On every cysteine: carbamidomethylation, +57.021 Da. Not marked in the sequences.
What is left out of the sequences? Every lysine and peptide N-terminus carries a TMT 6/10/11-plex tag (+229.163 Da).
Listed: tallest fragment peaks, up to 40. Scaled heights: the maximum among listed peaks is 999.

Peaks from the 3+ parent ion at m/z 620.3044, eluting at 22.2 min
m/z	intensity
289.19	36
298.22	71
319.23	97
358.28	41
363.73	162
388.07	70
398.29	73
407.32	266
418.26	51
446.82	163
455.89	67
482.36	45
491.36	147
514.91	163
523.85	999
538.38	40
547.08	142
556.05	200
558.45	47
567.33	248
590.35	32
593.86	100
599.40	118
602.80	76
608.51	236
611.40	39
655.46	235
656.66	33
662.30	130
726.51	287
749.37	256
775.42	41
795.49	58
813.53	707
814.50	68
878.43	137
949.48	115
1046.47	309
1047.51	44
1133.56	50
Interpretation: QPTVASPAESDEENR
ID confidence: confident
Precursor mass error: +0.3 ppm
Share of listed intensity explained: 87%
Bond coverage: 10 of 14
From protein: DNA-binding protein SATB1 (SATB1, Q01826)
Residues: 628-642
Organism: Homo sapiens
Residues whose order the peaks leave open: P2-V4, D11-E12, N14-R15
Annotation:
ion	m/z
y9^2	523.85
b6	813.53
y9	1046.47
b5	726.51
b6^2	407.32
y6	749.37
y10^2	567.33
b4	655.46
b9^2	556.05
y9-H2O^2	514.91
b7-H2O^2	446.82
b8^2	491.36
b9-H2O^2	547.08
y7	878.43
y5	662.30
b10^2	599.40
y8	949.48
y11-H2O^2	593.86
y11^2	602.80
b6+i	814.50
b7^2	455.89
b6-H2O	795.49
y3	418.26
y10	1133.56
y10-H2O^2	558.45
b8-H2O^2	482.36
y9+i	1047.51
b1	358.28
b3-H2O	538.38
y2	289.19
b4+i	656.66
b10-H2O^2	590.35

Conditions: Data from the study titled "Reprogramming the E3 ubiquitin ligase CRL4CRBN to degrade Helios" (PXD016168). Origin (species): Homo sapiens. Sample conditions: run type: fraction series; strain: Jurkat; material: cells; health: T-cell acute lymphoblastic leukemia cell line; time: 4 hours; tmt channels: vehicle (DMSO) x3, ALV1 1 µM, ALV2 1 µM; fraction: 23. Proteins were digested with trypsin. Spectra from Orbitrap Fusion Lumos, fragmentation method CID. Fragment masses are of low resolution, good to about 0.5 m/z.